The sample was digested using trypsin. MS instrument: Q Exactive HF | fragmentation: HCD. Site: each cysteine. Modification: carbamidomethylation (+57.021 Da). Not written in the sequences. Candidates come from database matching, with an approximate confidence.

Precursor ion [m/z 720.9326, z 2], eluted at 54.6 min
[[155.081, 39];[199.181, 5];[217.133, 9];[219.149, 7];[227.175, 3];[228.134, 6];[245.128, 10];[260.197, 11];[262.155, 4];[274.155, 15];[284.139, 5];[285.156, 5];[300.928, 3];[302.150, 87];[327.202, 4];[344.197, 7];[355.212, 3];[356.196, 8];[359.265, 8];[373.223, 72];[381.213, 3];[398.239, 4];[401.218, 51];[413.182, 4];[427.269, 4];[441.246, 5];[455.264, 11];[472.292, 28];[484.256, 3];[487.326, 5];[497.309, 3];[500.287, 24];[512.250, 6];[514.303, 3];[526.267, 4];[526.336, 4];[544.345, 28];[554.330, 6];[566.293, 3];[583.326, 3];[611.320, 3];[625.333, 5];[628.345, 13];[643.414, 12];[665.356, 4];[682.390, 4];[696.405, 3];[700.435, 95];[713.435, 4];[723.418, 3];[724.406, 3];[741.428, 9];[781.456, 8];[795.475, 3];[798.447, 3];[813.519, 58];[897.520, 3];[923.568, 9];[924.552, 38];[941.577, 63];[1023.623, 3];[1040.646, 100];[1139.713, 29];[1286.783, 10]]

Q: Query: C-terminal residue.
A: Lysine, written K.

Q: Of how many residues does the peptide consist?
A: Its length is 14 residues.

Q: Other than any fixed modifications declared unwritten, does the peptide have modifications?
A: No modifications to list.

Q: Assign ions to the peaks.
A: y2 (260.197), y3 (359.265), y4 (487.326), y5 (544.345), y6 (643.414), y7 (700.435), y8 (813.519), y9 (941.577), y10 (1040.646), y11 (1139.713), y12 (1286.783), b2 (155.081), b3 (302.150), b4 (401.218), b5 (500.287), b6 (628.345), b7 (741.428), b8 (798.447), b9 (897.520), y9-NH3 (924.552), y10-NH3 (1023.623), b3-H2O (284.139), b6-NH3 (611.320), b7-H2O (723.418), b7-NH3 (724.406), a3 (274.155), a4 (373.223), a5 (472.292), a7 (713.435), internal-PF-CO (217.133), internal-VQ (228.134), internal-PF (245.128), internal-VGQ (285.156), internal-VVQ (327.202), internal-PFV (344.197), internal-VQIG (398.239)

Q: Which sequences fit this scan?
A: {"GPFVVQIGVGQVIK": 0.99}

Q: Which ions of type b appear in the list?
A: b2, b3, b4, b5, b6, b7, b8 and b9.

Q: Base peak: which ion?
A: The ion at m/z 1040.646 is y10, corresponding to the last 10 residues (VQIGVGQVIK), charge 1+.

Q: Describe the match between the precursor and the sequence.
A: The computed m/z is 720.9323; the error is therefore +0.4 ppm.